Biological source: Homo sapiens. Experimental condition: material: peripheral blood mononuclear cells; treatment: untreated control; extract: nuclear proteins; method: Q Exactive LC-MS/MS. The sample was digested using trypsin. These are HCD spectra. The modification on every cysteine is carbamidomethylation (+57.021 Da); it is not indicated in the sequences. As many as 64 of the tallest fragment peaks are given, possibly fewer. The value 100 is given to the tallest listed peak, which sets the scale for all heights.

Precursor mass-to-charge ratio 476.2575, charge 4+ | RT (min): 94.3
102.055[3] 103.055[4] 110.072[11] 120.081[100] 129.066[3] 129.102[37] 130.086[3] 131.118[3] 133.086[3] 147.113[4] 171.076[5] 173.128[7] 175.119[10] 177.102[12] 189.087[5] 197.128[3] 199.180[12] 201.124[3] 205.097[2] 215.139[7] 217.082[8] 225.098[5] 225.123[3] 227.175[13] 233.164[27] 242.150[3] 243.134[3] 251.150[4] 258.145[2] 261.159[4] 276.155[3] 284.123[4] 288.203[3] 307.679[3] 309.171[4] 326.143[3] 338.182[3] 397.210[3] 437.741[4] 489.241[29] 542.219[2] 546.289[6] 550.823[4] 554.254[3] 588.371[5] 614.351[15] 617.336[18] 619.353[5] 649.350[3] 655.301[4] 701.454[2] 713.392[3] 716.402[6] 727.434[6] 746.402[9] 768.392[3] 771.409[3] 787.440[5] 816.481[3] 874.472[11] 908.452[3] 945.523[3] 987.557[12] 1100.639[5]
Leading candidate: FLTDTSHLLSAVKGQER, probability 0.99
Modifications: none
Molecular formula: C83H136N24O27
Monoisotopic mass: 1901.0007 Da
Precursor mass error: +0.1 ppm
Explained intensity: 67%
Cleavages seen: 11 of 16
Order not fixed by the main ion series: F1-L2, T3-D4, T5-S6, G14-E16
Peak labels:
- imm(E), 102.055
- imm(H), 110.072
- imm(F), 120.081
- internal TS-H2O, 171.076
- internal LS-CO, 173.128
- y1, 175.119
- internal TS, 189.087
- internal LT-H2O, 197.128
- internal LL-CO, 199.180
- internal LS, 201.124
- internal LT, 215.139
- internal TD, 217.082
- internal SH, 225.098
- internal LL, 227.175
- a2, 233.164
- internal HL, 251.150
- internal SAV, 258.145
- b2, 261.159
- y5^2, 309.171
- internal TSH, 326.143
- internal SHL, 338.182
- y8^2, 437.741
- y4, 489.241
- y10^2, 550.823
- y5, 617.336
- y11^2, 619.353
- y13^2, 713.392
- y6, 716.402
- y7, 787.440
- y8, 874.472
- y9, 987.557
- y10, 1100.639